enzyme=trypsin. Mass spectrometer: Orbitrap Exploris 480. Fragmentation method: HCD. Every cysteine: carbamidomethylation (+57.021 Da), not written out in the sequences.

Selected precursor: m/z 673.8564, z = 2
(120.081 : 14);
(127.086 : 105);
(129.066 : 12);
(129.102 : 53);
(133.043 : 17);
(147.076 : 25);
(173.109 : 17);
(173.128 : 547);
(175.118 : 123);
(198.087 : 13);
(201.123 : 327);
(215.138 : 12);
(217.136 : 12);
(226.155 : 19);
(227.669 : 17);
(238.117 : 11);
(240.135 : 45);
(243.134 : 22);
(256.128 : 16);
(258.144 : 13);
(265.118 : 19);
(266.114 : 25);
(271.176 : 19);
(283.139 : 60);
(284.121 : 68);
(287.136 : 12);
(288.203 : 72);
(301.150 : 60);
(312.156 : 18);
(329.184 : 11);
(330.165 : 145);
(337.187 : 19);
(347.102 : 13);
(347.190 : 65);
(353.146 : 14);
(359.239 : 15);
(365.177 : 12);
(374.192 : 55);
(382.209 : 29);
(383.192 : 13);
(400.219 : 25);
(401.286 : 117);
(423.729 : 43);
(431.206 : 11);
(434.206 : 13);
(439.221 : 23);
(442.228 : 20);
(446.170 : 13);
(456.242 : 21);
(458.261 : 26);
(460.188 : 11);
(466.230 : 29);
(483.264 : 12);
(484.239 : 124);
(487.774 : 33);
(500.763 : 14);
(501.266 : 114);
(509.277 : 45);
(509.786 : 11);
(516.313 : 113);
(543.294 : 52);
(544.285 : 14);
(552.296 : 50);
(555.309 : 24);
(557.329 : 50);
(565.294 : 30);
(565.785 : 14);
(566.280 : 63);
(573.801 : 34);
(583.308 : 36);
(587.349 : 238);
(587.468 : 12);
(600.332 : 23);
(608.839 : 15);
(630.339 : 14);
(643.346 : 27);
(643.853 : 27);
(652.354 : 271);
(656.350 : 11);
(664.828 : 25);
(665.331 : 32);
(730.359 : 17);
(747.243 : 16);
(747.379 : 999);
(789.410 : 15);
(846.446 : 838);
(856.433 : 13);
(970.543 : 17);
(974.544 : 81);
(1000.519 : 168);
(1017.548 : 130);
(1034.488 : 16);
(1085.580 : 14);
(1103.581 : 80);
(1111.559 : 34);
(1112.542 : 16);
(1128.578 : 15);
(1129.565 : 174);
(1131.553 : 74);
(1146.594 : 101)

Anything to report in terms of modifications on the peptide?
Yes, it is modified: carbamylation on K4.

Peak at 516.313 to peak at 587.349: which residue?
Peak-to-peak difference 71.036; matches alanine (A), residue mass 71.037.

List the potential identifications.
{"SLEK[Carbamyl]VCADLIR": "fairly confident"}

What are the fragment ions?
mz,ion
133.04,immonium C(cam)
173.13,a2
175.12,y1
201.12,b2
215.14,internal LE-CO
243.13,internal LE
271.18,y2-NH3
283.14,internal EK[Carbamyl]-H2O
288.20,y2
301.15,internal EK[Carbamyl]
312.16,b3-H2O
330.17,b3
347.10,internal CAD
374.19,y6(2+)
382.21,internal EK[Carbamyl]V-H2O
400.22,internal EK[Carbamyl]V
401.29,y3
423.73,y7(2+)
431.21,internal K[Carbamyl]VC
446.17,internal VCAD
484.24,b4-NH3
500.76,y8-NH3(2+)
501.27,b4
509.28,y8(2+)
516.31,y4
573.80,y9(2+)
583.31,b5-NH3
587.35,y5
600.33,b5
630.34,y10(2+)
730.36,y6-NH3
747.38,y6
846.45,y7
1000.52,y8-NH3
1017.55,y8
1128.58,y9-H2O
1129.57,y9-NH3
1146.59,y9